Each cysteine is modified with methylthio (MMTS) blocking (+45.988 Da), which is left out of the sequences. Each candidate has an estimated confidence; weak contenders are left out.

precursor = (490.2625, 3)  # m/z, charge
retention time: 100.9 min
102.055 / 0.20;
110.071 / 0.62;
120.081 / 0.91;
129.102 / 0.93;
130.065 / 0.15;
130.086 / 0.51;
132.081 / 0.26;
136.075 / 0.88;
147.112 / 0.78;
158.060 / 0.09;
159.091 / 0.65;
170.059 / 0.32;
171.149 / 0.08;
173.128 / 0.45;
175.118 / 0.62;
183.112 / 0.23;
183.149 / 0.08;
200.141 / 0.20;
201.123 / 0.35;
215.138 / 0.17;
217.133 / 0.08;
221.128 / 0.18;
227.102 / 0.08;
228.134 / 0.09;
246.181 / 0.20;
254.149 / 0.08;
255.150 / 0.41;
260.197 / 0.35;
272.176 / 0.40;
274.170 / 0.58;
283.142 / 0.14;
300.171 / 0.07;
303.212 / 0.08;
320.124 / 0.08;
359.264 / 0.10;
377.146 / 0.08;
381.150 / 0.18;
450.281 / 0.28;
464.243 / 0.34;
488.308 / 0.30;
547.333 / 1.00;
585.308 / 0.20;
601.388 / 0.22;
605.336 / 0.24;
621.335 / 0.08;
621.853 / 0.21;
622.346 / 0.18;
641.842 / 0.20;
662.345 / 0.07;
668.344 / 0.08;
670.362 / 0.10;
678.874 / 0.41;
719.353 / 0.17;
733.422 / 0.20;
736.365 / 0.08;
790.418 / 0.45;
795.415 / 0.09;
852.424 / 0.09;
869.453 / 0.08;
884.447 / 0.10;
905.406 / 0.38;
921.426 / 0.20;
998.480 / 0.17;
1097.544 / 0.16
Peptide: WLLEHGADPFKR [0.99]
PTMs: none; Monoisotopic mass: 1467.7623 Da; Share of listed intensity explained: 39%; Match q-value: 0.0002; From protein: Oxysterol-binding protein homolog 1 (SWH1, P35845); Protein positions: 215-226; Organism: Saccharomyces cerevisiae; Order taken from the database: L3-E4, A7-D8
Fragment ions: 102.055 imm E, 110.071 imm H, 120.081 imm F, 159.091 imm W, 175.118 y1, 217.133 y3-17(2+), 272.176 a2, 274.170 y4(2+), 300.171 b2, 303.212 y2, 381.150 internal HGAD, 450.281 y3, 464.243 y8(2+), 547.333 y4, 585.308 y10(2+), 641.842 y11(2+), 736.365 b6, 790.418 y7

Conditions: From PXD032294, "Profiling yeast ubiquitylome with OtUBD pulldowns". Species of origin: Saccharomyces cerevisiae. Recorded for this sample: material: whole cell lysate, affinity pulldown eluate; medium: YPD; time: mid-exponential phase. The sample was digested using trypsin. Which instrument? Q Exactive.